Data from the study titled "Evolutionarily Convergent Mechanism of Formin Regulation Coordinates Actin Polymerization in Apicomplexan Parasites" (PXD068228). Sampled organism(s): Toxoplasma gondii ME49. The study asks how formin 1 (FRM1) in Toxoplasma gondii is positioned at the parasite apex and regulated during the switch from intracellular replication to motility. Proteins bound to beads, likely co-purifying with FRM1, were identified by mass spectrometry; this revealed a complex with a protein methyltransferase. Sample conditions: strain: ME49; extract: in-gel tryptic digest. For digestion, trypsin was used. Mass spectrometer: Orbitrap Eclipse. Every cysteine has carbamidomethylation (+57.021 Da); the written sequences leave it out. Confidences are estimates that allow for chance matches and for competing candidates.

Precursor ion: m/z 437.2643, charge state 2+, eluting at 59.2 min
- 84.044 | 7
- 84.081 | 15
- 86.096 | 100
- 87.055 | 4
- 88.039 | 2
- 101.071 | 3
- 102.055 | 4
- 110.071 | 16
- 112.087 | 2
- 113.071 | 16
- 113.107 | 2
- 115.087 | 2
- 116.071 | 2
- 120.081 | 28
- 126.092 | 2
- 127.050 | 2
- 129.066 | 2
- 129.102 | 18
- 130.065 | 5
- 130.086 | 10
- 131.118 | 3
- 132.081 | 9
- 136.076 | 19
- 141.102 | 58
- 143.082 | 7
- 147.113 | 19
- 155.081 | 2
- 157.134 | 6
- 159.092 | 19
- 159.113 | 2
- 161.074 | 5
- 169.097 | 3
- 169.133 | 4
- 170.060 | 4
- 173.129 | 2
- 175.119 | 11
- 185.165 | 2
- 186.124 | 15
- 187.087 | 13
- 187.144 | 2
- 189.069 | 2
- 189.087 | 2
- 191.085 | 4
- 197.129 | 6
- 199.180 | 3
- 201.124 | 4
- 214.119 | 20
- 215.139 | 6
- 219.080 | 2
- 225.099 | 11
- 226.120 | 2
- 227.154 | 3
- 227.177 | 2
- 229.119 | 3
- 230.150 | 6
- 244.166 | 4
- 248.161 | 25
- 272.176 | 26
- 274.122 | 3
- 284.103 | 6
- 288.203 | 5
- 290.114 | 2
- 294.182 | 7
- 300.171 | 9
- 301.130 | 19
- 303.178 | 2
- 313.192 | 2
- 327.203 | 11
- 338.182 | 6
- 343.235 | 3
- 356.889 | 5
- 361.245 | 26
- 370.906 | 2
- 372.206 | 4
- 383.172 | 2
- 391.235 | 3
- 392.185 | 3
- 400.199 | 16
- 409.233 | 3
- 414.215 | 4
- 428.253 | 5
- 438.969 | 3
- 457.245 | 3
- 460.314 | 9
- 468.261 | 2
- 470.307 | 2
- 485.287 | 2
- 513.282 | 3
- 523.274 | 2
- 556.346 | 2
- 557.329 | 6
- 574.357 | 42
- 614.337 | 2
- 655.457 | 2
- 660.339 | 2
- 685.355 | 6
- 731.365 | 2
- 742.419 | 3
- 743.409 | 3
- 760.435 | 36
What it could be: {"LWNVLTK": 0.99}
Modified residues: none
Error: +2.4 ppm
Explained intensity: 57%
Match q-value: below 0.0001
Protein match: Phospholipase, patatin family protein (TGME49_212130, S8EWW8)
Organism: Toxoplasma gondii
Precursor neutral mass: 872.514 Da
Order not shown by the fragments: none
Matched peaks: 84.08 [imm(K-NH3)], 86.10 [imm(L/I)], 87.06 [imm(N)], 129.10 [y1-H2O], 130.09 [y1-NH3], 147.11 [y1], 159.09 [imm(W)], 186.12 [internal NV-CO], 187.14 [internal LT-CO], 197.13 [internal LT-H2O], 214.12 [internal NV], 215.14 [internal LT], 230.15 [y2-H2O], 248.16 [y2], 272.18 [a2], 300.17 [b2], 301.13 [internal WN], 327.20 [internal NVL], 343.24 [y3-H2O], 361.25 [y3], 372.21 [y6-NH3^2+], 400.20 [internal WNV], 414.22 [b3], 428.25 [internal NVLT], 460.31 [y4], 485.29 [a4], 513.28 [b4], 556.35 [y5-H2O], 557.33 [y5-NH3], 574.36 [y5], 742.42 [y6-H2O], 743.41 [y6-NH3], 760.44 [y6]